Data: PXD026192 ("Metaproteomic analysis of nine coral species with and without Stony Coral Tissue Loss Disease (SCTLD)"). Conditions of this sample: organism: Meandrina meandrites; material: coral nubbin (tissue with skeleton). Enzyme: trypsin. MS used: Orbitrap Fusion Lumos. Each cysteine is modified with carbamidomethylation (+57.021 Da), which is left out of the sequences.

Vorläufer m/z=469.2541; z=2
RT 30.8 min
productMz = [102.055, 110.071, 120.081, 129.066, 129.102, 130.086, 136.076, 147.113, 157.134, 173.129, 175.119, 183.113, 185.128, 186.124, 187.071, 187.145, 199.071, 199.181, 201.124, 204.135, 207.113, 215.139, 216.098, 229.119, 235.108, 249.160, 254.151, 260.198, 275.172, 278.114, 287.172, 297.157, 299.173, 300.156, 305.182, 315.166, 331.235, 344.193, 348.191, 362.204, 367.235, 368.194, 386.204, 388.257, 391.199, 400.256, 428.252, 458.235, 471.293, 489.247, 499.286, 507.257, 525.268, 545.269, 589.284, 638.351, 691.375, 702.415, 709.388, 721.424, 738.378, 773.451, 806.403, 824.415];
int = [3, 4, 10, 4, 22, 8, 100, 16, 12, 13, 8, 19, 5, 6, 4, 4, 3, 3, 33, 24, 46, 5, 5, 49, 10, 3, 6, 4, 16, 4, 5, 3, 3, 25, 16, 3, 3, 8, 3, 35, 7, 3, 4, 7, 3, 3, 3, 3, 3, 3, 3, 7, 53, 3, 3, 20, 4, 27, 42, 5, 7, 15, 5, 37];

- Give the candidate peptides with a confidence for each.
  LDALYGTGK 0.99

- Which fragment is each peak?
  y1-H2O at 129.102; y1-NH3 at 130.086; imm Y at 136.076; y1 at 147.113; int(AL-CO) at 157.134; int(AL) at 185.128; y2-H2O at 186.124; int(DA) at 187.071; a2 at 201.124; y2 at 204.135; int(GTG) at 216.098; b2 at 229.119; y3-H2O at 287.172; b3 at 300.156; y3 at 305.182; y4-H2O at 344.193; int(ALY) at 348.191; y4 at 362.204; y5-H2O at 507.257; y5 at 525.268; y6 at 638.351; y7-H2O at 691.375; y7 at 709.388; y8-H2O at 806.403; y8 at 824.415

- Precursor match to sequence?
  Compared with the calculated m/z (469.2531), the error amounts to +2.1 ppm.